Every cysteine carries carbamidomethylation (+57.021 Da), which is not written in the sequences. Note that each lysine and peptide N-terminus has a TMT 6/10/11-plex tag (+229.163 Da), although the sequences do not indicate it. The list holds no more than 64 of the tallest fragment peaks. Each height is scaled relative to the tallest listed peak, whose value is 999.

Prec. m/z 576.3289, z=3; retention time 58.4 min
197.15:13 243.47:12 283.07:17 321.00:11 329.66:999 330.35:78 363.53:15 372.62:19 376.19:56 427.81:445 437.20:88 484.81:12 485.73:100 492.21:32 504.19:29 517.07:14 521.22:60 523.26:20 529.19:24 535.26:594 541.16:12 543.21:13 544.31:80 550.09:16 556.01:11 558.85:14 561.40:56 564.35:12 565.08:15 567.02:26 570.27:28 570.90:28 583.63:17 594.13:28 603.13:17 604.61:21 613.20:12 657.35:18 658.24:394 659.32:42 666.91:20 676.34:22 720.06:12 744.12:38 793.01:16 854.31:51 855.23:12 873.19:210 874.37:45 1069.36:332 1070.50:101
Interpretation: GQESIEPVPGQK
Confidence: very high, 99%
Alternative assignments: none
Mods: only the fixed ones; Calculated mass: 1725.9667 Da; Bonds covered: 7 of 11; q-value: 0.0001; Protein: Translation initiation factor eIF2B subunit gamma (Eif2b3, B1AUN2); Organism: Mus musculus; Precursor neutral mass: 1725.965 Da
Marked peaks: 376.19: y1, 504.19: y2, 561.40: y3, 658.24: y4, 329.66: y4^2+, 854.31: y6, 427.81: y6^2+, 492.21: y7^2+, 744.12: b5, 873.19: b6, 437.20: b6^2+, 485.73: b7^2+, 1069.36: b8, 535.26: b8^2+, 676.34: b11^2+, 544.31: b3 or y3-NH3, 570.27: p-H2O^3+, 659.32: y4 isotope, 855.23: y6 isotope, 874.37: b6 isotope, 1070.50: b8 isotope

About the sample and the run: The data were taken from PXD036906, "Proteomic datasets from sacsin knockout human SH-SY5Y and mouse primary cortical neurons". The sample was sourced from Mus musculus. Lysates acetone precipitated, reduced, alkylated, trypsin digested, TMT labelled and mixed, high pH reversed-phase fractionated into 24 concatenated fractions; nanoLC C18 on Orbitrap Fusion Lumos in SPS-MS3 mode. Protease for the digest: trypsin. Fragmentation type: CID. Fragment tolerance: 0.5 m/z.